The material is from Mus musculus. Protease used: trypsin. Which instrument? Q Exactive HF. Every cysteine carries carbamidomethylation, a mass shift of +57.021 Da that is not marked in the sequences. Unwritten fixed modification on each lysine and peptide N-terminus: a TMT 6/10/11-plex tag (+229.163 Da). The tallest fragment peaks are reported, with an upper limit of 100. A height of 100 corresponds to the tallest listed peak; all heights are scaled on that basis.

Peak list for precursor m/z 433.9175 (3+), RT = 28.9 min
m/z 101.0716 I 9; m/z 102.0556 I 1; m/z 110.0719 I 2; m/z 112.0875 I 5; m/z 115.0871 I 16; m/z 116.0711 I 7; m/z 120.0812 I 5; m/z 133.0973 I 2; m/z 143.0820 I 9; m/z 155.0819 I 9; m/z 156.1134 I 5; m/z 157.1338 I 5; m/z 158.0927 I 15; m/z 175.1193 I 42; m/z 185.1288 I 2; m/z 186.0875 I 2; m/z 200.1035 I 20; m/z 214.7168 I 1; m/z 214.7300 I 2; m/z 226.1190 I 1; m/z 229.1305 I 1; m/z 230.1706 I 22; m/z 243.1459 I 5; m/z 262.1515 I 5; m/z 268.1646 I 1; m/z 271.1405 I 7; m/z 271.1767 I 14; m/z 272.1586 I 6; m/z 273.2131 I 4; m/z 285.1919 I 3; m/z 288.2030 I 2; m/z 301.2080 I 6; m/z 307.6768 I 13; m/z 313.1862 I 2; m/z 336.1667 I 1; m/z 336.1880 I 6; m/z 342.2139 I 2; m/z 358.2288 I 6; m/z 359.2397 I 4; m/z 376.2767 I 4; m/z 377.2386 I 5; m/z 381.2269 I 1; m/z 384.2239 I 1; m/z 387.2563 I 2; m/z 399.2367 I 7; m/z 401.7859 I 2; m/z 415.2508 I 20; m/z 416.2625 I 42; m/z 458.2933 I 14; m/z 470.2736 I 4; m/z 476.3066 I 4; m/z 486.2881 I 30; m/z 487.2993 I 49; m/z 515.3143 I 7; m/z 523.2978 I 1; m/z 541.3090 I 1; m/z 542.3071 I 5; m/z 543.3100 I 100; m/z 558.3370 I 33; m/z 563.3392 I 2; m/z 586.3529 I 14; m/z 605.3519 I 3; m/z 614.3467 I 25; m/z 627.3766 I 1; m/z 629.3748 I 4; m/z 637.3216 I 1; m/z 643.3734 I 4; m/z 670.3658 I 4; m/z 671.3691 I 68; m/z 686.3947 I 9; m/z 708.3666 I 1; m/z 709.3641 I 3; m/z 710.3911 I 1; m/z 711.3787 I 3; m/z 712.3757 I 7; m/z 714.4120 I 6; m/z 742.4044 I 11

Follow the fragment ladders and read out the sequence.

Precursor neutral mass is 1298.731 Da (m/z 433.9175, charge state 3+).

y series, C-terminal end first, starting from the mass of water plus a proton (19.018):
y1 175.1193: +156.1015 = R
y2 288.2030: +113.0837 = L/I
y3 359.2397: +71.0367 = A
y4 416.2625: +57.0228 = G
y5 487.2993: +71.0368 = A
y6 558.3370: +71.0377 = A
y7 629.3748: +71.0378 = A
y8 686.3947: +57.0199 = G
Gap from the last y ion to MH+: 613.34 = a stretch that the mass alone does not identify

b series from the N-terminal end, starting value H+ (1.007):
b1 301.2080: +300.2007 = A with the terminal +229.16
b2 358.2288: +57.0208 = G
b3 415.2508: +57.0220 = G
b4 486.2881: +71.0373 = A
b5 543.3100: +57.0219 = G
b6 614.3467: +71.0367 = A
b7 671.3691: +57.0224 = G
b8 742.4044: +71.0353 = A

The matching sequence is AGGAGAGAAAGALR, which has a calculated mass of 1298.726 Da. The ladders do not distinguish L from I.

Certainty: 0.99
Fragment annotation:
  543.3100 b5
  671.3691 b7
  487.2993 y5
  175.1193 y1
  416.2625 y4
  558.3370 y6
  486.2881 b4
  614.3467 b6
  230.1706 cleaved tag
  200.1035 internal AGA
  415.2508 b3
  115.0871 internal AA-CO
  158.0927 y1-NH3
  586.3529 a6
  271.1767 y2-NH3
  458.2933 a4
  742.4044 b8
  686.3947 y8
  143.0820 internal AA
  515.3143 a5
  271.1405 internal AGAA
  399.2367 y4-NH3
  301.2080 b1
  714.4120 a8
  358.2288 b2
  112.0875 Imm-R-NH3
  157.1338 internal AL-CO
  629.3748 y7
  470.2736 y5-NH3
  359.2397 y3
  273.2131 a1
  643.3734 a7
  288.2030 y2
  313.1862 internal AGAL
  185.1288 internal AL
  342.2139 y3-NH3
  186.0875 internal GGA
  387.2563 a3
  541.3090 y6-NH3